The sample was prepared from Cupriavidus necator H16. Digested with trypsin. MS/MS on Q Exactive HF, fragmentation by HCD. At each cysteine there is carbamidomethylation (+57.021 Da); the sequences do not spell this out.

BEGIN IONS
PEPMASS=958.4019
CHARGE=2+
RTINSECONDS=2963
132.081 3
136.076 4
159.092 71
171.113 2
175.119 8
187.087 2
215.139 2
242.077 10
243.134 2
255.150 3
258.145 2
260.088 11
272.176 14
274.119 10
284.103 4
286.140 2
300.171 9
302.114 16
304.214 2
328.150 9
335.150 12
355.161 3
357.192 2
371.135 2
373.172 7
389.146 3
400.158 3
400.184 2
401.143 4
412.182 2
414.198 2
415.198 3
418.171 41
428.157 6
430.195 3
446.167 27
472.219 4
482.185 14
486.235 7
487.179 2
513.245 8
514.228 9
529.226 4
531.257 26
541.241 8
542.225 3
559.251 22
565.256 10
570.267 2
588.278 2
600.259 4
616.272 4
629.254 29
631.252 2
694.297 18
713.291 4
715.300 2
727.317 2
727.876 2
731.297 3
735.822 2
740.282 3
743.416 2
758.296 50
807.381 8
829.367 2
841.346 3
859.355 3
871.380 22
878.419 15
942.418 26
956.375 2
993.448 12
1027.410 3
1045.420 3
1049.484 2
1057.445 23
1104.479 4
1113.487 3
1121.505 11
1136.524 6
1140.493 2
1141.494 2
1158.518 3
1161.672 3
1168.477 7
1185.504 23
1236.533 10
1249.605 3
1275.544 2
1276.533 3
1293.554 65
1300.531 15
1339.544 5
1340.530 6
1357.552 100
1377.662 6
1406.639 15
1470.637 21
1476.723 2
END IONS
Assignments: 175.12 = y1, 335.15 = y2, 482.19 = y3, 629.25 = y4, 758.30 = y5, 871.38 = y6, 942.42 = y7, 1057.45 = y8, 529.23 = y8^2+, 1185.50 = y9, 1300.53 = y10, 1357.55 = y11, 1470.64 = y12, 735.82 = y12^2+, 260.09 = b3, 446.17 = b4, 559.25 = b5, 616.27 = b6, 731.30 = b7, 859.36 = b8, 1045.42 = b10, 565.26 = y4-64, 694.30 = y5-64, 740.28 = y5-18, 807.38 = y6-64, 878.42 = y7-64, 993.45 = y8-64, 1121.51 = y9-64, 1168.48 = y9-17, 1236.53 = y10-64, 1293.55 = y11-64, 1339.54 = y11-18, 1340.53 = y11-17, 1406.64 = y12-64, 242.08 = b3-18, 428.16 = b4-18, 541.24 = b5-18, 713.29 = b7-18, 841.35 = b8-18, 956.38 = b9-18, 1027.41 = b10-18, 1140.49 = b11-18, 418.17 = a4, 531.26 = a5, 588.28 = a6, 171.11 = internal-LG, 215.14 = internal-IE-28, 243.13 = internal-IE, 272.18 = internal-WL-28, 274.12 = internal-DW-28, 286.14 = internal-LGD, 300.17 = internal-WL, 302.11 = internal-DW, 357.19 = internal-WLG, 371.14 = internal-SDW-18, 389.15 = internal-SDW, 414.20 = internal-LGDQ, 415.20 = internal-DWL, 472.22 = internal-DWLG, 159.09 = imm W, 1141.49 = b11-18 iso1
Proposed peptides: {"GSDWLGDQDAIEFM(+15.99)CR": 0.99}
Modifications: oxidation on M14
Bonds covered: 13 of 15
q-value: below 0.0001
Taxon: Cupriavidus necator
Measured neutral mass: 1914.789 Da
Residues the ladder does not order: G1-D3